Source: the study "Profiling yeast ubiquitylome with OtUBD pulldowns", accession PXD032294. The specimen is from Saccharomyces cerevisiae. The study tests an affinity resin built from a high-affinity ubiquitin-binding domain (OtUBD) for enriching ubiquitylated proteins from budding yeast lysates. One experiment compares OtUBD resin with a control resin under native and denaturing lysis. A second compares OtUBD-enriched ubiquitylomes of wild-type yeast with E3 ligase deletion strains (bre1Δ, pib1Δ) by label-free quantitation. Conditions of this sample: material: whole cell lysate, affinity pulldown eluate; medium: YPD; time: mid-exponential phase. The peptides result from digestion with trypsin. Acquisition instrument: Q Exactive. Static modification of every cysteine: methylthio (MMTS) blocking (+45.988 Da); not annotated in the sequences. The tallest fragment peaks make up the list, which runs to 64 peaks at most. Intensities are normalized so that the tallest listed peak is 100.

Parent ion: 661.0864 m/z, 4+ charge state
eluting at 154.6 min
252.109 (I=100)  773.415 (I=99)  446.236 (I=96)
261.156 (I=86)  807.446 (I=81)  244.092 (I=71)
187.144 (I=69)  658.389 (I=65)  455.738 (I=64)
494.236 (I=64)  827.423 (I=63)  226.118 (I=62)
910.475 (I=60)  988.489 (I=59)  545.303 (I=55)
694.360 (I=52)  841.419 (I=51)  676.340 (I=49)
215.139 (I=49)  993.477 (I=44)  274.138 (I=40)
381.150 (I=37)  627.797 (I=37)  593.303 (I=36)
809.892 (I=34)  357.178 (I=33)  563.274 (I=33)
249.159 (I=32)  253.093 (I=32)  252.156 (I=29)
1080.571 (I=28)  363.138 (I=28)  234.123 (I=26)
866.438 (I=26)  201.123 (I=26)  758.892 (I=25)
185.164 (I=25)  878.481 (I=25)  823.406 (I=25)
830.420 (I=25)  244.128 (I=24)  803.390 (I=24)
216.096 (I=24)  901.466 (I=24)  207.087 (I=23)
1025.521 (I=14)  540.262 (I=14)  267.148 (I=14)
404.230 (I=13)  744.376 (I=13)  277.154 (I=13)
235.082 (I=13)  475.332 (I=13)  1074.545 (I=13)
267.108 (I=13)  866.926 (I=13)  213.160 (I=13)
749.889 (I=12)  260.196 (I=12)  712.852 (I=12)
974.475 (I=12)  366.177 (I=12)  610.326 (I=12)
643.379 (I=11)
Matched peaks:
mz,ion
261.156,y2
446.236,y4
545.303,y5
658.389,y6
773.415,y7
910.475,y8
455.738,y8++
1080.571,y10
758.892,y14++
827.423,y15++
1074.545,y19++
252.109,b2
381.150,b3
494.236,b4
593.303,b5
694.360,b6
841.419,b7
988.489,b8
563.274,b9++
627.797,b10++
712.852,b12++
809.892,b14++
540.262,b14+++
866.438,b15++
244.128,y2-NH3
749.889,y14-H2O++
235.082,b2-NH3
363.138,b3-H2O
676.340,b6-H2O
823.406,b7-H2O
185.164,IV-CO internal
201.123,VT internal
213.160,IV internal
216.096,NE-CO internal
244.092,NE internal
253.093,HD internal
267.108,HE internal
357.178,NEI internal
366.177,IHD internal
Best hit: HNEIVTFFHELGHGIHDLVGQNK, 0.99
Molecular formula: C119H177N35O34; Monoisotopic mass: 2640.3197 Da; Matched intensity: 70%; Bonds covered: 18 of 22